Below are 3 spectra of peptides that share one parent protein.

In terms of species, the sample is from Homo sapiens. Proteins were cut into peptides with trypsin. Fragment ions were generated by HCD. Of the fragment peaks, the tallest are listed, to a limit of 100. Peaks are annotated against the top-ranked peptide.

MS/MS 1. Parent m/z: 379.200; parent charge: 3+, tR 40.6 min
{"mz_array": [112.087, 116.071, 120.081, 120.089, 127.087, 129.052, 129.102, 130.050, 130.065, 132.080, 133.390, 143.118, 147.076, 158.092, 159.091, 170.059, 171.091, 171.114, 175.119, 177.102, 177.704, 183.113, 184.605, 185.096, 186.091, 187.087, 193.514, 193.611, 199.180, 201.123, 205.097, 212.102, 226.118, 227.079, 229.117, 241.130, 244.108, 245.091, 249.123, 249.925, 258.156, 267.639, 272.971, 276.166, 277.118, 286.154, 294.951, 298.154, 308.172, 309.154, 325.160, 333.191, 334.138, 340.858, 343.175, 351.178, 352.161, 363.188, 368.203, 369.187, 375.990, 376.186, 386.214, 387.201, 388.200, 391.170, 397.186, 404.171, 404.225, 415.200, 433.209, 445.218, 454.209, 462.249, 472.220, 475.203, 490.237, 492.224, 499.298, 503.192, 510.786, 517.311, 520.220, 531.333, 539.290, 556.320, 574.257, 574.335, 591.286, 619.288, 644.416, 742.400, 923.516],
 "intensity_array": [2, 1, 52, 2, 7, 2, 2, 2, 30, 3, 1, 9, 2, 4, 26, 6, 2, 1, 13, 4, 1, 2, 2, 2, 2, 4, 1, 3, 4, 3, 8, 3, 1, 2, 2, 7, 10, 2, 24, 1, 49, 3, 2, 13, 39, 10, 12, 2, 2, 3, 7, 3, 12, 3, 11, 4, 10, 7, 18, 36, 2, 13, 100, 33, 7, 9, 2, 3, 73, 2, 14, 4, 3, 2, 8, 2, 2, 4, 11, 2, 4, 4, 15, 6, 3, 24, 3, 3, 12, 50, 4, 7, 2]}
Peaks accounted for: imm(R-17) = 112.087, imm(F) = 120.081, internal GL-28 = 143.118, y1-17 = 158.092, imm(W) = 159.091, internal GL = 171.114, y1 = 175.119, y3-18^2 = 193.611, internal EV-28 = 201.123, internal EV = 229.117, internal WG = 244.108, a2 = 249.123, y2-18 = 258.156, y2 = 276.166, b2 = 277.118, internal VW = 286.154, internal VWG = 343.175, b3 = 376.186, y3-18 = 386.214, y3-17 = 387.201, internal EVW-18 = 397.186, y3 = 404.225, internal EVW = 415.200, internal EVWG = 472.220, y4-18 = 499.298, y4 = 517.311, y5-18 = 556.320, y5 = 574.335, b5 = 619.288, y6-18 = 742.400
Candidate peptides:
  FEVWGLQTR [secure, 99%]

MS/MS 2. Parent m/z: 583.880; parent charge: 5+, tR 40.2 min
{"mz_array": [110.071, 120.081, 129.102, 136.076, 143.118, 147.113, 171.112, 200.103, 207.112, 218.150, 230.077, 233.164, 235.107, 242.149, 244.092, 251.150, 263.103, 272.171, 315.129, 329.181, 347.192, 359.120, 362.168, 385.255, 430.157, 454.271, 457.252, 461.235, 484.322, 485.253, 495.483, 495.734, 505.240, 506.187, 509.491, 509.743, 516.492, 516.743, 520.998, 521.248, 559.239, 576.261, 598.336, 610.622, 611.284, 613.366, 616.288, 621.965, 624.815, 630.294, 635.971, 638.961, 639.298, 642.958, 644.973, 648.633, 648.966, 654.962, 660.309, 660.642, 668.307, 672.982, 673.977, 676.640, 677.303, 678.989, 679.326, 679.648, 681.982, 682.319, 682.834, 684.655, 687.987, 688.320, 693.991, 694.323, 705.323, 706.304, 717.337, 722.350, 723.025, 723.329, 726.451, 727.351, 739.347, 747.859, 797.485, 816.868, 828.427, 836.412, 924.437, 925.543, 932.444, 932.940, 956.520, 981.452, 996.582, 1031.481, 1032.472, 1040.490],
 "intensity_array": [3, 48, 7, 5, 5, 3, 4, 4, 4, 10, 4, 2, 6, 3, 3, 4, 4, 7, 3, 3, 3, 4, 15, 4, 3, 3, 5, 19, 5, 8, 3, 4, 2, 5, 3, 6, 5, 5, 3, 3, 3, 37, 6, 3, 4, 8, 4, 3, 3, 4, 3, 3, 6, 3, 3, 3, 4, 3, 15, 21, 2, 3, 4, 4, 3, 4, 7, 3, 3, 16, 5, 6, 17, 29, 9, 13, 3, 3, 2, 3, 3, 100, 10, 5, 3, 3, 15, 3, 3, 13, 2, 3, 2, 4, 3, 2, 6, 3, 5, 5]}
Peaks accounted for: imm(H) = 110.071, imm(F) = 120.081, y1-18 = 129.102, imm(Y) = 136.076, y1 = 147.113, a2 = 207.112, y2 = 218.150, internal DN = 230.077, b2 = 235.107, internal NE = 244.092, internal IH = 251.150, internal FD = 263.103, internal NEA = 315.129, y3-18 = 329.181, y3 = 347.192, internal EDN = 359.120, y6^2 = 362.168, internal DNEA = 430.157, a4 = 457.252, y4 = 461.235, b4 = 485.253, internal FDNE = 506.187, y5-17 = 559.239, y5 = 576.261, b5 = 598.336, b16^3 = 621.965, b10^2 = 624.815, b17^3 = 660.309, b17^3 M+1 = 660.642, b18^3 = 693.991, b18^3 M+1 = 694.323, y6-18 = 705.323, y6-17 = 706.304, y6 = 723.329, b12^2 = 739.347, b7 = 828.427, y7 = 836.412, b16^2 = 932.444, b16^2 M+1 = 932.940, b8 = 956.520, b17-17^2 = 981.452, b18-18^2 = 1031.481, b18^2 = 1040.490
Candidate peptides:
  FSIHIETKYEDNKGSNDTIFDNEAK [secure, 99%]

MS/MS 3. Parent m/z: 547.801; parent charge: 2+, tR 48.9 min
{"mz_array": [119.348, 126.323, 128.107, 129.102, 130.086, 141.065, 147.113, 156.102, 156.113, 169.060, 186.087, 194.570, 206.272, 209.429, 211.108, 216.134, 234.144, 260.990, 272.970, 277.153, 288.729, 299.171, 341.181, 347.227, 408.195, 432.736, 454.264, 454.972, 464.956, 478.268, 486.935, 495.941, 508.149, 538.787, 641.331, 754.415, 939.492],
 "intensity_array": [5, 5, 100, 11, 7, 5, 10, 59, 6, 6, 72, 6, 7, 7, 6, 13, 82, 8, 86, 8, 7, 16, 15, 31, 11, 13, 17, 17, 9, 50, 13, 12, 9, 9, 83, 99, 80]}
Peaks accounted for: a1 = 128.107, y1-18 = 129.102, y1-17 = 130.086, y1 = 147.113, b1 = 156.102, internal GQ = 186.087, y2-18 = 216.134, y2 = 234.144, internal LY = 277.153, internal GQL = 299.171, b3 = 341.181, y3 = 347.227, internal LYM = 408.195, y7-18^2 = 432.736, b4 = 454.264, y4 = 478.268, parent-18^2 = 538.787, y5 = 641.331, y6 = 754.415, y8 = 939.492
Candidate peptides:
  [Acetyl]-IGQLYMISK [secure, 99%]

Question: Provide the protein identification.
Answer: Cytoplasmic phosphatidylinositol transfer protein 1 (PITPNC1, Q9UKF7).

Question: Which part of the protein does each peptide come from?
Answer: IGQLYMISK (19-27), FSIHIETKYEDNKGSNDTIFDNEAK (105-129), FEVWGLQTR (191-199).

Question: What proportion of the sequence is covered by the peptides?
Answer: 43 of 332 residues covered (13%).